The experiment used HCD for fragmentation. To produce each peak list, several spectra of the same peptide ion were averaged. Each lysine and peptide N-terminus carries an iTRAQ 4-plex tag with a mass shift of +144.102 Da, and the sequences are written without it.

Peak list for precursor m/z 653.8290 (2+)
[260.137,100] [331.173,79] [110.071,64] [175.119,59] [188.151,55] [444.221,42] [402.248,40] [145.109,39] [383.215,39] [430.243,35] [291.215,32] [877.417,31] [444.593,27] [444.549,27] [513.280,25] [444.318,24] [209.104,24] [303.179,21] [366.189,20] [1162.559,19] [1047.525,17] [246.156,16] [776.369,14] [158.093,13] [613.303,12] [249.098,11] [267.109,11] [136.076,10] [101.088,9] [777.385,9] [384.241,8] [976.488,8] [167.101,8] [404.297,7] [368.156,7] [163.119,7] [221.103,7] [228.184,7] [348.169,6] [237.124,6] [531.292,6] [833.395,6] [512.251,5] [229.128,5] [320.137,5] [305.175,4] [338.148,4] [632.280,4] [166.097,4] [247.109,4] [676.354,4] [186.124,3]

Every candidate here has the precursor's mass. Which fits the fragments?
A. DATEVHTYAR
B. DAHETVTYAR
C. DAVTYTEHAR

C, peptide DAVTYTEHAR. b and y ions matched in the spectrum: 6 for A, 7 for B and 12 for C.

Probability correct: 0.99
Assignments:
y1: 175.119
y2: 246.156
y3: 383.215
y5: 613.303
y6: 776.369
y7: 877.417
y8: 976.488
y9: 1047.525
b1: 260.137
b2: 331.173
b3: 430.243
b4: 531.292
y1-NH3: 158.093
y2-NH3: 229.128
y3-NH3: 366.189
b4-H2O: 513.280
b6-H2O: 777.385
a2: 303.179
a3: 402.248
int. HA: 209.104
int. EH-H2O: 249.098
int. EH: 267.109
int. EHA-H2O: 320.137
int. EHA: 338.148
int. TEH: 368.156
Imm-H: 110.071
Imm-Y: 136.076
cleaved tag: 145.109